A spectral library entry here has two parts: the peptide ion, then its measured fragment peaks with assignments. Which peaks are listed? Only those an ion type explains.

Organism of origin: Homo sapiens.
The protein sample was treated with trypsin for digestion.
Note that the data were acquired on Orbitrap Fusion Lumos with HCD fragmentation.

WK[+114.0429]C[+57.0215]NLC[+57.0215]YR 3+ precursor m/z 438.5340
BEGIN PEAKS
	498.214 / 100.00 <y3>
	338.183 / 37.33 <y2>
	159.091 / 32.64 <imm. W>
	611.300 / 17.68 <y4>
	175.118 / 16.39 <y1>
	885.376 / 11.56 <y6>
	136.076 / 10.60 <imm. Y>
	481.189 / 9.56 <y3-NH3>
	133.043 / 8.07 <imm. C(cam)>
	725.345 / 6.99 <y5>
	589.256 / 6.17 <b3>
	275.082 / 6.01 <int(C[+57.0215]N)>
	249.612 / 5.88 <y3 2+>
END PEAKS
Certainty: secure, 99%